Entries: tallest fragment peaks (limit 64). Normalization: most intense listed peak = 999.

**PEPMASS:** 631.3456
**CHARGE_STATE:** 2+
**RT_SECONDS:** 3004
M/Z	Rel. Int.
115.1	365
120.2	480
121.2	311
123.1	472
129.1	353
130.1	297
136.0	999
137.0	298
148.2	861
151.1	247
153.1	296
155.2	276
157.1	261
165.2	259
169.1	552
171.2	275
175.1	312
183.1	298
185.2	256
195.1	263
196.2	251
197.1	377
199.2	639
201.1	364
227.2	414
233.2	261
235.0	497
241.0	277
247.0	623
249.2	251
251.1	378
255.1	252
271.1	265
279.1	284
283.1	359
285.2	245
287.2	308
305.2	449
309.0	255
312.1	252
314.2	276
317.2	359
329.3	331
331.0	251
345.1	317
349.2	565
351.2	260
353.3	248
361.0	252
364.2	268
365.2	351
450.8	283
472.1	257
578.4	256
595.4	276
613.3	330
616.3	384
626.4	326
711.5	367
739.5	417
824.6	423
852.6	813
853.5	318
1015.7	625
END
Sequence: LLHIDFLYVE
Certainty: 0.99
Precursor error: +1.0 ppm
Intensity explained: 22%
Backbone bonds with an ion: 5 of 9
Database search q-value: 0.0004
Protein match: Large ribosomal subunit protein bL25 (rplY, P57238)
Protein positions: 86-95
Observed mass: 1260.677 Da
What each peak is: 120.2 -> F immonium, 148.2 -> y1, 199.2 -> a2, 227.2 -> b2, 247.0 -> y2, 739.5 -> b6, 852.6 -> b7, 853.5 -> b7+i, 1015.7 -> b8

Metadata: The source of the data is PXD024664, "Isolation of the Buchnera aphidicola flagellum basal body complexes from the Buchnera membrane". Derived from Buchnera aphidicola str. APS (Acyrthosiphon pisum). Conditions of this sample: strain: APS (symbiont of Acyrthosiphon pisum); material: Buchnera cells isolated from pea aphids; host: Acyrthosiphon pisum line LSR1, 4th instar. The sample was digested using trypsin. Instrument | Orbitrap Fusion. Fragments were measured at unit resolution, so match them within 0.5 m/z.